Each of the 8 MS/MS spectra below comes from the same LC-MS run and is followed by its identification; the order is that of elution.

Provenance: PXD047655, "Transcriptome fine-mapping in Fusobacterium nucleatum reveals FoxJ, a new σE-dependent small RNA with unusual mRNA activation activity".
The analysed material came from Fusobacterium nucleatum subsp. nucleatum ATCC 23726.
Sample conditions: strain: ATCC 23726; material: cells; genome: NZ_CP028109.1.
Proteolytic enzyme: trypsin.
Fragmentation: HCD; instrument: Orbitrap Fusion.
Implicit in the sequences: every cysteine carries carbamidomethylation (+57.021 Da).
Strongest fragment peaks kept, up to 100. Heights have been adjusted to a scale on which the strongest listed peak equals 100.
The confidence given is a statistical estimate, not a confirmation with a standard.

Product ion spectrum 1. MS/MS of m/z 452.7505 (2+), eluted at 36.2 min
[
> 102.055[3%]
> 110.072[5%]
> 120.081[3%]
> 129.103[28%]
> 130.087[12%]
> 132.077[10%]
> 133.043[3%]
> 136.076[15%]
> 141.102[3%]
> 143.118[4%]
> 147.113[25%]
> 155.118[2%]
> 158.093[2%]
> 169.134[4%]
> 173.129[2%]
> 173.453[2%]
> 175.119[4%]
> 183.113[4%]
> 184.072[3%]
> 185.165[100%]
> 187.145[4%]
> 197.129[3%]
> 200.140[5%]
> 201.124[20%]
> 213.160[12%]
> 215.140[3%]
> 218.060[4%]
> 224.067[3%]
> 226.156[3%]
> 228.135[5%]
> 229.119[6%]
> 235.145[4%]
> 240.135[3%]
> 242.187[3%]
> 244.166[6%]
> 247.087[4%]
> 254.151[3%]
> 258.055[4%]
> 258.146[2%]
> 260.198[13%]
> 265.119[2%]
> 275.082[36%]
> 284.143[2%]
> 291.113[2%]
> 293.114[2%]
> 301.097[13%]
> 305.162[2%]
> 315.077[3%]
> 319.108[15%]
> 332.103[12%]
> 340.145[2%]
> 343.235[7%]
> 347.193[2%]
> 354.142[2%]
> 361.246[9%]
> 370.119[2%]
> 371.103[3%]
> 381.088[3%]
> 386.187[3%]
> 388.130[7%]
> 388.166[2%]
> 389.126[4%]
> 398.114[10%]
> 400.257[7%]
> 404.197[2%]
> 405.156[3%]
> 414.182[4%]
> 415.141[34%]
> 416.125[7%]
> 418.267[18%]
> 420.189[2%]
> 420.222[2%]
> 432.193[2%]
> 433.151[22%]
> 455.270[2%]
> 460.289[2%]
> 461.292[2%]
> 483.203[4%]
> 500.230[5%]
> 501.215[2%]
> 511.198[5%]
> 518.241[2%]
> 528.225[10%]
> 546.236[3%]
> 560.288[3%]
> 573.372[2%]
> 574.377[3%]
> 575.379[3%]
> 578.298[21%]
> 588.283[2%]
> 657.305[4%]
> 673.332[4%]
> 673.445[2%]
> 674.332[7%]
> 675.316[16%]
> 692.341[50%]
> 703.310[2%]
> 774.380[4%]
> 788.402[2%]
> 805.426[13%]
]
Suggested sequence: VINCGTIK (0.99)
Error: +1.8 ppm | Matched intensity: 66% | Order not shown by the fragments: none
Peaks accounted for: 129.103 (y1-H2O); 130.087 (y1-NH3); 133.043 (imm. C(cam)); 147.113 (y1); 185.165 (a2); 187.145 (int TI-CO); 197.129 (int TI-H2O); 200.140 (int IN-CO); 201.124 (y4-NH3++); 213.160 (b2); 215.140 (int TI); 218.060 (int CG); 228.135 (int IN); 242.187 (y2-H2O); 247.087 (int NC-CO); 260.198 (y2); 275.082 (int NC); 301.097 (int CGT-H2O); 319.108 (int CGT); 332.103 (int NCG); 343.235 (y3-H2O); 361.246 (y3); 388.166 (int INC); 400.257 (y4-H2O); 418.267 (y4); 432.193 (int CGTI); 433.151 (int NCGT); 560.288 (y5-H2O); 578.298 (y5); 674.332 (y6-H2O); 675.316 (y6-NH3); 692.341 (y6); 788.402 (y7-NH3); 805.426 (y7)

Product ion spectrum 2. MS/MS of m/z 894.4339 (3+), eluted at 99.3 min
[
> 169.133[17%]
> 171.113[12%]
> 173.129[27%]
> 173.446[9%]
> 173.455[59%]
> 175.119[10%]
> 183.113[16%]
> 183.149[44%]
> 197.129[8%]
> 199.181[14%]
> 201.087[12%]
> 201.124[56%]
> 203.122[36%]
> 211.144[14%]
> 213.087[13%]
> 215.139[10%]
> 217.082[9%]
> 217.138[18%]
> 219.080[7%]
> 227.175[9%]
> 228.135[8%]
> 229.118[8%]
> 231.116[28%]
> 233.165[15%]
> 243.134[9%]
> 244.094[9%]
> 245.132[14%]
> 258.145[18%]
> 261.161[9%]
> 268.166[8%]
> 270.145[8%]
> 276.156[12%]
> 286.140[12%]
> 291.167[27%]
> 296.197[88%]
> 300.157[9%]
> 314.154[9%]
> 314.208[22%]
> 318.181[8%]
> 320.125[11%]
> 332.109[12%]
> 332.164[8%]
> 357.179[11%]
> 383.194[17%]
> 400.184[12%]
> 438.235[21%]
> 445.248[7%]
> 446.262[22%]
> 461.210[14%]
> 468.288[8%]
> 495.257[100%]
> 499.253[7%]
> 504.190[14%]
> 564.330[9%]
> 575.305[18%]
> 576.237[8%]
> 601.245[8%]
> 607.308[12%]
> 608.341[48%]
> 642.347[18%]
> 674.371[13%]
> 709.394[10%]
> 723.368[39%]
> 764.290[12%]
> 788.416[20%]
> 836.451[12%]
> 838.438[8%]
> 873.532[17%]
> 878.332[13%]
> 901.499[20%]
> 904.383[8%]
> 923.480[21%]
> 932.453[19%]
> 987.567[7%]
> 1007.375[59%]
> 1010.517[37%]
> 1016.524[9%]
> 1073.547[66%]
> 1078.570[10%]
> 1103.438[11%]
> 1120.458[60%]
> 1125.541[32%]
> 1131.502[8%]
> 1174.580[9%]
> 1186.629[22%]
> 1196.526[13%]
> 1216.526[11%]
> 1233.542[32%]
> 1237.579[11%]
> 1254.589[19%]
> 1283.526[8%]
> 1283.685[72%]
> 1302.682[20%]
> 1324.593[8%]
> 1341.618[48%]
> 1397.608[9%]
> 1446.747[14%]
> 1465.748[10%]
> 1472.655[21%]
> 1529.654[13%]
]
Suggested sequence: KDESCGSNELIYPIGDLNVEGIEK picked at isotope +2 (0.99)
Matched intensity: 31% | Order not shown by the fragments: K1-S7, G21-I22, E23-K24
Peaks accounted for: 258.145 (y2-H2O); 268.166 (int PIG); 276.156 (y2); 286.140 (int IGD); 300.157 (int EGI); 332.109 (int DES); 357.179 (int NEL); 383.194 (int PIGD); 400.184 (int GDLN); 446.262 (y4); 504.190 (b9++); 575.305 (y5); 642.347 (y12++); 674.371 (y6); 764.290 (b7); 788.416 (y7); 878.332 (b8); 901.499 (y8); 1007.375 (b9); 1016.524 (y9); 1073.547 (y10); 1103.438 (b10-NH3); 1120.458 (b10); 1186.629 (y11); 1216.526 (b11-NH3); 1233.542 (b11); 1283.685 (y12); 1446.747 (y13)

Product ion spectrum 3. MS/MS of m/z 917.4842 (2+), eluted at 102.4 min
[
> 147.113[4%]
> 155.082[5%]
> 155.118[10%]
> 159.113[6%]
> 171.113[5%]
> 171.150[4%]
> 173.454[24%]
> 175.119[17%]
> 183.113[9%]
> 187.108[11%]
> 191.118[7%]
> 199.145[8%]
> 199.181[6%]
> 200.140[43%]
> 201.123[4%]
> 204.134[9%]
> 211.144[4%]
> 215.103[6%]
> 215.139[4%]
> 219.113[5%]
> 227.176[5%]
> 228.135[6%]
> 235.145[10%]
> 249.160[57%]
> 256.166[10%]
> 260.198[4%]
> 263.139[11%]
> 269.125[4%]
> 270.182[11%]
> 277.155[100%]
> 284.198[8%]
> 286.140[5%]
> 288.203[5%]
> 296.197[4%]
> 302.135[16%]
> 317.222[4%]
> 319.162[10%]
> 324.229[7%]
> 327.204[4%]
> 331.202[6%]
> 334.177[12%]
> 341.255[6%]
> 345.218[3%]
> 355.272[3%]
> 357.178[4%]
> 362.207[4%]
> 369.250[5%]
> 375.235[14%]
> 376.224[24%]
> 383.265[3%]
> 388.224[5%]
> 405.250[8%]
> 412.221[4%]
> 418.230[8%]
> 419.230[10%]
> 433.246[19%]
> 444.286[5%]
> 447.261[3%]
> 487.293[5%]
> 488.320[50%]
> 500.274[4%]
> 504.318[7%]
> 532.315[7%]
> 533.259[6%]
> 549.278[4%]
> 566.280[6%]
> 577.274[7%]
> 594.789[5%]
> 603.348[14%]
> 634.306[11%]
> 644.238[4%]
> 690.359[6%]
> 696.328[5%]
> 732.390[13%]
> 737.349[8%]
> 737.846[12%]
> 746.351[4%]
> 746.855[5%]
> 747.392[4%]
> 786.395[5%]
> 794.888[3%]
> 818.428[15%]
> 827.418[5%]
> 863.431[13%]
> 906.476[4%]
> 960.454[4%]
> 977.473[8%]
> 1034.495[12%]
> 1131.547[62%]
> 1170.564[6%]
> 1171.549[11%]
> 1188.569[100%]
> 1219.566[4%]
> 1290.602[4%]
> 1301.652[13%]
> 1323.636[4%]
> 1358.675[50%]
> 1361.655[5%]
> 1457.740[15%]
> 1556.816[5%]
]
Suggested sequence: IYVVGIGPGNMEDISIR picked at isotope +1 (0.99)
Matched intensity: 63% | Order not shown by the fragments: I1-Y2
Peaks accounted for: 155.082 (int GP); 171.113 (int GI); 171.150 (int VV-CO); 175.119 (y1); 183.113 (int IS-H2O); 199.145 (int VV); 201.123 (int IS); 228.135 (int GIG); 235.145 (int YV-CO); 249.160 (a2); 256.166 (int VVG); 263.139 (int YV); 269.125 (int PGN); 270.182 (int VGI); 277.155 (b2); 288.203 (y2); 327.204 (int VGIG); 362.207 (int YVV); 369.250 (int VVGI); 375.235 (y3); 376.224 (b3); 419.230 (int YVVG); 488.320 (y4); 504.318 (a5); 532.315 (b5); 566.280 (y10++); 594.789 (y11++); 603.348 (y5); 644.238 (int PGNMED); 732.390 (y6); 863.431 (y7); 960.454 (y8-NH3); 977.473 (y8); 1034.495 (y9); 1131.547 (y10); 1170.564 (y11-H2O); 1171.549 (y11-NH3); 1188.569 (y11); 1301.652 (y12); 1358.675 (y13); 1457.740 (y14); 1556.816 (y15)

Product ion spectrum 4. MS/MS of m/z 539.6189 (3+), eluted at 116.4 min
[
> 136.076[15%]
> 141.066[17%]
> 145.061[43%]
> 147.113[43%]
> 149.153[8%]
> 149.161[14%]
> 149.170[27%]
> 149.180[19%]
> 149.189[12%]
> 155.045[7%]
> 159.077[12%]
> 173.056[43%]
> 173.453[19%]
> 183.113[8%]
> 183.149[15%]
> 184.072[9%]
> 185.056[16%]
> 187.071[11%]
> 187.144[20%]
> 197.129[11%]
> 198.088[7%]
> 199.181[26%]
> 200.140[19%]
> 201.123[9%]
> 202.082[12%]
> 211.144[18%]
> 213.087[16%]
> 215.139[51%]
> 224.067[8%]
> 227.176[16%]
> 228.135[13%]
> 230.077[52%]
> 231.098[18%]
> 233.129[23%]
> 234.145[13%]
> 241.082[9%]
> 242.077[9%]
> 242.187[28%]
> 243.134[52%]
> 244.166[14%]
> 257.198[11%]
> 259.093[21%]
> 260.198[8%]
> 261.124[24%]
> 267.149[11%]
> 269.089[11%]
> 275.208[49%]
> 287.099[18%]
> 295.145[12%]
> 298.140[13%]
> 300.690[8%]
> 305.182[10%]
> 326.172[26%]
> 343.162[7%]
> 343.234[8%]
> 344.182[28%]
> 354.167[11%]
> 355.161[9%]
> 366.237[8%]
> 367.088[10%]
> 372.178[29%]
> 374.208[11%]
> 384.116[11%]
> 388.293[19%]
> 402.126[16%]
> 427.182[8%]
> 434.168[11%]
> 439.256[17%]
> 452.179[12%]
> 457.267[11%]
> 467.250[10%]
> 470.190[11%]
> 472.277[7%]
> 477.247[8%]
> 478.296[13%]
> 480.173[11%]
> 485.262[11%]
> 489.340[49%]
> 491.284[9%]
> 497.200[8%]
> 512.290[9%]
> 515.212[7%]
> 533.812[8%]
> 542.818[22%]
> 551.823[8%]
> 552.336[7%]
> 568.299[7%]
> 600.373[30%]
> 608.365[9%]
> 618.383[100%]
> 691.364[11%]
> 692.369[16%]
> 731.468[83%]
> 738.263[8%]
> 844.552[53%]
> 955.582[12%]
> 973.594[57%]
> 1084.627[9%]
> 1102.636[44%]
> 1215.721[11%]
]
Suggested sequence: DGNN[Deamidated]LEELIETLKK (0.95)
Error: +2.7 ppm | Matched intensity: 68% | Order not shown by the fragments: D1-G2
Peaks accounted for: 145.061 (a2); 147.113 (y1); 155.045 (b2-H2O); 173.056 (b2); 187.144 (int TL-CO); 197.129 (int TL-H2O); 199.181 (int LI-CO); 202.082 (int NN[Deamidated]-CO); 213.087 (int ET-H2O); 215.139 (int TL); 227.176 (int LI); 230.077 (int NN[Deamidated]); 231.098 (int ET); 241.082 (int EE-H2O); 242.187 (int LK); 243.134 (int LE); 257.198 (y2-H2O); 259.093 (int EE); 269.089 (b3-H2O); 275.208 (y2); 287.099 (b3); 300.690 (y5-H2O++); 326.172 (int IET-H2O); 343.162 (int NN[Deamidated]L); 343.234 (int TLK); 344.182 (int IET); 354.167 (int LEE-H2O); 366.237 (y6++); 372.178 (int LEE); 384.116 (b4-H2O); 388.293 (y3); 402.126 (b4); 457.267 (int LIET); 472.277 (int ETLK); 478.296 (y8-H2O++); 485.262 (int LEEL); 489.340 (y4); 497.200 (b5-H2O); 515.212 (b5); 542.818 (y9-H2O++); 551.823 (y9++); 600.373 (y5-H2O); 608.365 (y10++); 618.383 (y5); 731.468 (y6); 844.552 (y7); 955.582 (y8-H2O); 973.594 (y8); 1084.627 (y9-H2O); 1102.636 (y9); 1215.721 (y10)

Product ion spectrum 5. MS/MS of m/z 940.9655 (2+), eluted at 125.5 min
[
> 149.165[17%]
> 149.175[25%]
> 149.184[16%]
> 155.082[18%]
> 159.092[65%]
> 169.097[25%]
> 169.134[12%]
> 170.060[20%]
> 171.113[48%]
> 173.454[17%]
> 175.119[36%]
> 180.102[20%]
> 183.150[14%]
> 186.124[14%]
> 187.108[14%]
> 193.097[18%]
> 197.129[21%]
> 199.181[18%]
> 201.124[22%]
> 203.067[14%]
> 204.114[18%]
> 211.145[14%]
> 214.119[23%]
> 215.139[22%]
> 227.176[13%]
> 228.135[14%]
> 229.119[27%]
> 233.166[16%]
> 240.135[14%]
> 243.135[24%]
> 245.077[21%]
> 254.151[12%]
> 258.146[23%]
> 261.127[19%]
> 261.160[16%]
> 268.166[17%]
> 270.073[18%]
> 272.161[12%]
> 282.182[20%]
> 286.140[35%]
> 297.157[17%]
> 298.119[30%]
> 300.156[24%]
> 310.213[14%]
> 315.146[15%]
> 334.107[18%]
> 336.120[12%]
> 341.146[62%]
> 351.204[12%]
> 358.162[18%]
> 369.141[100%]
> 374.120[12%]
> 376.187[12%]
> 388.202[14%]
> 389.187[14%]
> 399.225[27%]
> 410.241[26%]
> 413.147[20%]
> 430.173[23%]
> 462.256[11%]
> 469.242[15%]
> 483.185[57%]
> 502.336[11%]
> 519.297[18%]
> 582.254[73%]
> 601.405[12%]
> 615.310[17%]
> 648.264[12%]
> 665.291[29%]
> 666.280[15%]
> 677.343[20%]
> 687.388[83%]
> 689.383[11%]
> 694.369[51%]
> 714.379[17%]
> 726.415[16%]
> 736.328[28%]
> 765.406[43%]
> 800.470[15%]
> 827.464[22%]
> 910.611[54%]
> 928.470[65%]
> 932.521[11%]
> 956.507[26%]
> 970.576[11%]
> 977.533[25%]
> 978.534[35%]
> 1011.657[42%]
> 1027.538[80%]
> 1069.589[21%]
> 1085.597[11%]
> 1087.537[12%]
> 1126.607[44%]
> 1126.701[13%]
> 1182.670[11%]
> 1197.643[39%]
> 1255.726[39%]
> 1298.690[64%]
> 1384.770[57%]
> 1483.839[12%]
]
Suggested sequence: WQDMSFDGLLPALQMK picked at isotope +1 (0.90)
Matched intensity: 13% | Order not shown by the fragments: W1-Q2, M4-F6, G8-L9, P11-A12, L13-K16
Peaks accounted for: 159.092 (imm. W); 261.127 (y2-NH3); 298.119 (b2-NH3); 315.146 (b2); 388.202 (y3-H2O); 389.187 (y3-NH3); 413.147 (b3-NH3); 430.173 (b3); 519.297 (y4); 687.388 (y6); 800.470 (y7); 970.576 (y9); 1085.597 (y10)

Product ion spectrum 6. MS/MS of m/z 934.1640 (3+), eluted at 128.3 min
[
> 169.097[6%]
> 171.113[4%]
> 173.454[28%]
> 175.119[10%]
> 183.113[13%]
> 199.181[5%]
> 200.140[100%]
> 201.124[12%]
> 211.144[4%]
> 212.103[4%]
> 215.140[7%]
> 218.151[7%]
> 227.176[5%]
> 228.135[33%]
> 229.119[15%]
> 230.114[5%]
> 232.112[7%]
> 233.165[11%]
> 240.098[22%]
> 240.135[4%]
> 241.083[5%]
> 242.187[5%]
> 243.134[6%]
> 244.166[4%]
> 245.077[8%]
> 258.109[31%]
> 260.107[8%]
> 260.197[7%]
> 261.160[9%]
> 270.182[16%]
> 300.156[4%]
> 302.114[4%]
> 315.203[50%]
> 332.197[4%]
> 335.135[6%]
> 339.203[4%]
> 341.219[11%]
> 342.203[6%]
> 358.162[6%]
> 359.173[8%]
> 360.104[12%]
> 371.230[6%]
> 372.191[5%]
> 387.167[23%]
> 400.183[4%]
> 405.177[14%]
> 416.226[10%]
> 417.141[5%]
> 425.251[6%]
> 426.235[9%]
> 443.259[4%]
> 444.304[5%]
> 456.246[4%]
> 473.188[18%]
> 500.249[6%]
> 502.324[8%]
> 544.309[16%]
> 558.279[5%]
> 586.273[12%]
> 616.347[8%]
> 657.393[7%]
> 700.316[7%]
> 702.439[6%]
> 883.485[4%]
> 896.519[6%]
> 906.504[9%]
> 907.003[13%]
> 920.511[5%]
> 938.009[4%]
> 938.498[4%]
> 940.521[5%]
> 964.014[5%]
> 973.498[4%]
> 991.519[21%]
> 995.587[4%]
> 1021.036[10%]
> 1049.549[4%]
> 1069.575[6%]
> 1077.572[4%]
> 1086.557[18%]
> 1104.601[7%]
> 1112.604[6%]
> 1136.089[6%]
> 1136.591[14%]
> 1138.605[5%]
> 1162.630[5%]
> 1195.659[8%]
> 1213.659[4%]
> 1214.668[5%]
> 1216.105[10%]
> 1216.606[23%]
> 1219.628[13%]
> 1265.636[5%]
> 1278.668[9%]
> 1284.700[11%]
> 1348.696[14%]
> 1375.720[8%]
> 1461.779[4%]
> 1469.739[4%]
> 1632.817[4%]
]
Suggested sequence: NILDEDILKLEQGVDIGNYITQPAK picked at isotope +1 (0.95)
Matched intensity: 38% | Order not shown by the fragments: N1-I2, E5-D6, I7-L10, E11-Q12, G13-V14, G17-Y19, A24-K25
Peaks accounted for: 200.140 (a2); 201.124 (y2-NH3); 218.151 (y2); 228.135 (b2); 315.203 (y3); 335.135 (int GNY); 341.219 (b3); 342.203 (int ILD); 358.162 (int LDE); 360.104 (int DED); 371.230 (int KLE); 400.183 (int QGVD); 425.251 (y4-H2O); 426.235 (y4-NH3); 443.259 (y4); 456.246 (b4); 473.188 (int LDED); 544.309 (y5); 657.393 (y6); 700.316 (b6); 991.519 (y9); 1104.601 (y10); 1219.628 (y11); 1375.720 (y13); 1632.817 (y15)

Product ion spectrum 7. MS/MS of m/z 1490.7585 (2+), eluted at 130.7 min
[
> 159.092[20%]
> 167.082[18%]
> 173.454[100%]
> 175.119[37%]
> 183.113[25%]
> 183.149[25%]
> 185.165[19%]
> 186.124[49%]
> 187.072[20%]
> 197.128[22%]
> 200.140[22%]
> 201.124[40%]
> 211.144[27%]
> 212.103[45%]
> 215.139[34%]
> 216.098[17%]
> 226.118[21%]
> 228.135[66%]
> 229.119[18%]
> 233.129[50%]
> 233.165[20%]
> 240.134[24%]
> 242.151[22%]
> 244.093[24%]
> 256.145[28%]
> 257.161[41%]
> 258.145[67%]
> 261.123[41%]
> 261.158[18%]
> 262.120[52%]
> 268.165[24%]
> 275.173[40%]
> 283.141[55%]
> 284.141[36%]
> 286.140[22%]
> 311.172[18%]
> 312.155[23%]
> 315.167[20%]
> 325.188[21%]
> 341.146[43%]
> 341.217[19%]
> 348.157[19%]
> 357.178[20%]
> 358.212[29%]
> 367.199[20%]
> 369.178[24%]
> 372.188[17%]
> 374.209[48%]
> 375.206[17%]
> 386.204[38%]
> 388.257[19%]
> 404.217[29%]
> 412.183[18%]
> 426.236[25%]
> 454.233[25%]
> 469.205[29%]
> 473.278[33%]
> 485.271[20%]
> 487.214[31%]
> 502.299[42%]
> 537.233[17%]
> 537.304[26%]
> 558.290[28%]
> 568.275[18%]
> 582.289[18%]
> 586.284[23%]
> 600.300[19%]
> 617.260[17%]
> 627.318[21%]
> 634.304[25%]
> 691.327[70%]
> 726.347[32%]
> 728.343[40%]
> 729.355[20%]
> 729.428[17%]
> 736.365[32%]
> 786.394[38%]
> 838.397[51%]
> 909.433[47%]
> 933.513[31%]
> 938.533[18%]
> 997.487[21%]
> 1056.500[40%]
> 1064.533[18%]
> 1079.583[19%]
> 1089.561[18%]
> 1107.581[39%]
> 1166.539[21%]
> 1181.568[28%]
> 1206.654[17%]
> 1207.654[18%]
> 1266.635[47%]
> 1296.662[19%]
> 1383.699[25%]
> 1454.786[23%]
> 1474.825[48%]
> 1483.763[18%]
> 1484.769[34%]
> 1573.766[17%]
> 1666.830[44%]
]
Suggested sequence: VDGGTGVILSAHVSLGSYPIFAFGTEEQK picked at isotope +1 (0.90)
Matched intensity: 31% | Order not shown by the fragments: V1-G6, I8-H12, S14-L15, G16-Y18, P19-I20, T25-E26, Q28-K29
Peaks accounted for: 216.098 (int GGT); 257.161 (y2-H2O); 258.145 (y2-NH3); 275.173 (y2); 315.167 (int GTGV); 348.157 (int SYP); 358.212 (int PIF); 374.209 (int YPI); 386.204 (y3-H2O); 404.217 (y3); 412.183 (b5-H2O); 469.205 (b6-H2O); 487.214 (b6); 558.290 (a7); 568.275 (b7-H2O); 586.284 (b7); 634.304 (y5); 691.327 (y6); 838.397 (y7); 909.433 (y8); 1056.500 (y9); 1079.583 (a12); 1089.561 (b12-H2O); 1107.581 (b12); 1206.654 (b13); 1207.654 (b13 isotope); 1266.635 (y11); 1573.766 (y14)

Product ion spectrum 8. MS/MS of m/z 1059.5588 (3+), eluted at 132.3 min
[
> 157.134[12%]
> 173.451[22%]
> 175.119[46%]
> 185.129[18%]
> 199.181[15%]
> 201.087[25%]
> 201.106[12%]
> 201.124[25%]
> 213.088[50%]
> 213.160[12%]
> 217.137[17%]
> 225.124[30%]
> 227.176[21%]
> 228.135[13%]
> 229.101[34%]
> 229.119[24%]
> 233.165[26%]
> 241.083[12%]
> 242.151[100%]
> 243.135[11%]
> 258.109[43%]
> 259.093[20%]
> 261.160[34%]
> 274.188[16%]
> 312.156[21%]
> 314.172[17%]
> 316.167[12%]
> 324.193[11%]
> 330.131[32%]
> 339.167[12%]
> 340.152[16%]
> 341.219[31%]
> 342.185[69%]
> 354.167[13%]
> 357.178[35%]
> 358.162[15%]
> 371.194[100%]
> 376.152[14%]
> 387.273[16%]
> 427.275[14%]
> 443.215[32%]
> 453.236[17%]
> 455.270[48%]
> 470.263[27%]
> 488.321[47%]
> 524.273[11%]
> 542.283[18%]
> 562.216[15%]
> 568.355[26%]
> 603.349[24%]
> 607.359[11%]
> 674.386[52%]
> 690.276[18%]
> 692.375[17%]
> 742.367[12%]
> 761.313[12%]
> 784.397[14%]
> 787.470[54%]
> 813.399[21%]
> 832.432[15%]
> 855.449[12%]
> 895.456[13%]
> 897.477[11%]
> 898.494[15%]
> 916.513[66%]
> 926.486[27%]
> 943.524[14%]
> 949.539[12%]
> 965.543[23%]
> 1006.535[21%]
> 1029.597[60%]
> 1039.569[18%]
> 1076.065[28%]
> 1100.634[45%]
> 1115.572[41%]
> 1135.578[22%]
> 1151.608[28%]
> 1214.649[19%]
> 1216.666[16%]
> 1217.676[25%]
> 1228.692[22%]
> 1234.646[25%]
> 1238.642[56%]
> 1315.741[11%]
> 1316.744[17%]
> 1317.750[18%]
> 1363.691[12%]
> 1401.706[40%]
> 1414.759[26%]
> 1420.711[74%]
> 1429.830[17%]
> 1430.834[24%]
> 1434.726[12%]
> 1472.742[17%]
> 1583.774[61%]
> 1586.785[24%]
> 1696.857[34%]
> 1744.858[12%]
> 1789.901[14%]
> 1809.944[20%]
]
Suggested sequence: IQEVLAEEIPMLLLYGEVENTVYRPEK picked at isotope +1 (0.99)
Matched intensity: 35% | Order not shown by the fragments: I1-Q2, L5-I9, P10-L12, N20-V22, Y23-K27
Peaks accounted for: 225.124 (b2-NH3); 242.151 (b2); 314.172 (int LAE); 330.131 (int AEE); 339.167 (int QEV-H2O); 340.152 (int EVE-H2O); 342.185 (int IPM); 354.167 (b3-NH3); 357.178 (int QEV); 358.162 (int EVE); 371.194 (b3); 443.215 (int LAEE); 453.236 (b4-NH3); 455.270 (int IPML); 470.263 (b4); 568.355 (int PMLLL); 692.375 (y5); 1006.535 (y8); 1076.065 (y18++); 1135.578 (y9); 1234.646 (y10); 1363.691 (y11); 1420.711 (y12); 1583.774 (y13); 1696.857 (y14); 1809.944 (y15)